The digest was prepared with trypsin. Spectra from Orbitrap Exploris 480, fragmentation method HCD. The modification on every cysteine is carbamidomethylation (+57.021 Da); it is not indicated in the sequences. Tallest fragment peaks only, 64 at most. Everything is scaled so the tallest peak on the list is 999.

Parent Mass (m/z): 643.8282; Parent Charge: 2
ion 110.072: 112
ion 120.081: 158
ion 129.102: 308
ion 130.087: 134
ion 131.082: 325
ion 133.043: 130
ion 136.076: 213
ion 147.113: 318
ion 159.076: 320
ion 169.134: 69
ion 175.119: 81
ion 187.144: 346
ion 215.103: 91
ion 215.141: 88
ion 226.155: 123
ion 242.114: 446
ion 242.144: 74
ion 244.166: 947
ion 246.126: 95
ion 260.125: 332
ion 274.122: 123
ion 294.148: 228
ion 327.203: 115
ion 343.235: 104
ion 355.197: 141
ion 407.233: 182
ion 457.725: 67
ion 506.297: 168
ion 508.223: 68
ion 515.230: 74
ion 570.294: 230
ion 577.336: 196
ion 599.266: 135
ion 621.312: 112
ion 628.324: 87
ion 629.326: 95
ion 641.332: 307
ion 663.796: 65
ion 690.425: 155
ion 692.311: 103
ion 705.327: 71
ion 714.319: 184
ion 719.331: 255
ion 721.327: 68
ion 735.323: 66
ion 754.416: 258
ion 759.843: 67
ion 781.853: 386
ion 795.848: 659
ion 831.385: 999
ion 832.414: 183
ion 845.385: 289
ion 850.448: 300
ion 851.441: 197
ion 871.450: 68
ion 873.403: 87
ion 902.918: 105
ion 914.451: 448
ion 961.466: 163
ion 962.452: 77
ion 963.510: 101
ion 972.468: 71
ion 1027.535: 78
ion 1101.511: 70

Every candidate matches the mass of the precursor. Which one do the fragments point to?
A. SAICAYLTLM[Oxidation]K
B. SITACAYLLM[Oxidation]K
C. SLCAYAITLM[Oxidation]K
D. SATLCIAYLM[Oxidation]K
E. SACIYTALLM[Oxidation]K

Best fit: D
The counts of b and y ions that match are 4 for A, 6 for B, 3 for C, 11 for D and 4 for E.

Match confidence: very high
Fragment matches:
- 129.102: y1-H2O
- 130.087: y1-NH3
- 131.082: a2
- 133.043: imm. C(cam)
- 136.076: imm. Y
- 147.113: y1
- 159.076: b2
- 242.114: b3-H2O
- 260.125: b3
- 294.148: y2
- 343.235: y3-CH4SO
- 355.197: b4-H2O
- 407.233: y3
- 457.725: y7 2+
- 506.297: y4-CH4SO
- 508.223: internal-CIAY
- 515.230: b5-H2O
- 570.294: y4
- 577.336: y5-CH4SO
- 641.332: y5
- 754.416: y6
- 850.448: y7-CH4SO
- 914.451: y7
- 1027.535: y8